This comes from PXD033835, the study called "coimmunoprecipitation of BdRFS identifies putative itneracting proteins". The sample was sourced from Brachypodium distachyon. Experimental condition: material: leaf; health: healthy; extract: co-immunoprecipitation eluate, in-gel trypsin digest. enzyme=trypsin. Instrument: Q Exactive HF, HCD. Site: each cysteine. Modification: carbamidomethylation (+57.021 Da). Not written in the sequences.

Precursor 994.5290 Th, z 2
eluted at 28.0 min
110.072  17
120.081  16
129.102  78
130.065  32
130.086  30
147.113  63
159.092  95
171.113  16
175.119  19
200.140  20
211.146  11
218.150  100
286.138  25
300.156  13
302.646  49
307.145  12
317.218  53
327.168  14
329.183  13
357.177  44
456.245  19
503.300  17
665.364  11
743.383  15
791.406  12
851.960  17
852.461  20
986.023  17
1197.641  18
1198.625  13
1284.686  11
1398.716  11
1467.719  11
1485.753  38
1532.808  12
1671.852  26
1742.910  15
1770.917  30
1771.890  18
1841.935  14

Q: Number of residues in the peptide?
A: It has 18 residues.

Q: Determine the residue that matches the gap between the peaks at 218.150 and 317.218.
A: Measured gap 99.068 versus residue mass 99.068: a match to valine (V).

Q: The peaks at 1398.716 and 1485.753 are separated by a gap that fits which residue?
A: Subtraction gives 87.037, which matches the residue mass of serine (S) (87.032).

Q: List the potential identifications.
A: VADAVTELRELSNSWVAK (very high)

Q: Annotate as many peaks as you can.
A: 129.102 -> y1-H2O | 130.086 -> y1-NH3 | 147.113 -> y1 | 159.092 -> imm. W | 171.113 -> b2 | 200.140 -> y2-H2O | 218.150 -> y2 | 286.138 -> b3 | 317.218 -> y3 | 329.183 -> a4 | 357.177 -> b4 | 456.245 -> b5 | 503.300 -> y4 | 743.383 -> b14(2+) | 791.406 -> y7 | 851.960 -> y15(2+) | 852.461 -> y15(2+) isotope | 986.023 -> p-NH3(2+) | 1197.641 -> b11 | 1284.686 -> b12 | 1398.716 -> b13 | 1485.753 -> b14 | 1532.808 -> y13 | 1671.852 -> b15 | 1742.910 -> a16 | 1770.917 -> b16 | 1841.935 -> b17

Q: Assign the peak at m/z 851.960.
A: Identity of m/z 851.960: y15(2+) - the last 15 residues (AVTELRELSNSWVAK), charge 2+.